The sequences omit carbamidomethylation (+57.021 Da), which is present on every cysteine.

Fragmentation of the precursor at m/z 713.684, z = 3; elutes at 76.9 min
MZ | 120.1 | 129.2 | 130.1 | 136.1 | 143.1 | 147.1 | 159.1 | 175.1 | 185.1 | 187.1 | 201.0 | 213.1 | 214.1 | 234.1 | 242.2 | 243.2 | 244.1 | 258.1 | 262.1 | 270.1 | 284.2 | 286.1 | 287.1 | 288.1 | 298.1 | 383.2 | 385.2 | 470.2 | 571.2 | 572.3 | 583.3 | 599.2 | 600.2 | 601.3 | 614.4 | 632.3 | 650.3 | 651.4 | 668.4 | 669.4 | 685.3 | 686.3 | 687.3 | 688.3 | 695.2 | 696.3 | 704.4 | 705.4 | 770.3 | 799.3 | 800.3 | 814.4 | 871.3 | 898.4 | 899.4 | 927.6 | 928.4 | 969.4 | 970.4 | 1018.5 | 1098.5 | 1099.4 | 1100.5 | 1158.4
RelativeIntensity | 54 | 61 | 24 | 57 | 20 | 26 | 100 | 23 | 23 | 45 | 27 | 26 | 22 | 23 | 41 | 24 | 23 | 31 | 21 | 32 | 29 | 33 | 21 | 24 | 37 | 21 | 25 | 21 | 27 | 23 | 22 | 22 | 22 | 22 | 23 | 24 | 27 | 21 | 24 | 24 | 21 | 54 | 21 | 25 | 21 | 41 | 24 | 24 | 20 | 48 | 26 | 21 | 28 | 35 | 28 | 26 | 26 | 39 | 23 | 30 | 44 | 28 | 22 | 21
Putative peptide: SVTCTSEYIEAVIDTSVHK 99%
Modified residues: only the fixed ones
Formula: C91H147N23O34S
Backbone bonds with an ion: 13 of 18
Protein match: ZP domain-containing protein (A0A913X4J0)
Peptide ends: one end was not made by the enzyme
Order taken from the database: S1-V2, C4-E7, Y8-I9
Matched peaks:
147.1  y1
284.2  y2
383.2  y3
470.2  y4
571.2  y5
286.1  y5(2+)
686.3  y6
799.3  y7
898.4  y8
969.4  y9
1098.5  y10
688.3  y12(2+)
187.1  b2
288.1  b3
129.2  y1-H2O
270.1  b3-H2O
159.1  a2
928.4  b8 or b17(2+)
136.1  immonium Y
687.3  y6 isotope
800.3  y7 isotope
970.4  y9 isotope
1099.4  y10 isotope

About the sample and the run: The material is from Exaiptasia diaphana. The digesting enzyme was trypsin. Acquired on Orbitrap Fusion Lumos with HCD. Fragments were measured at unit resolution, so match them within 0.5 m/z.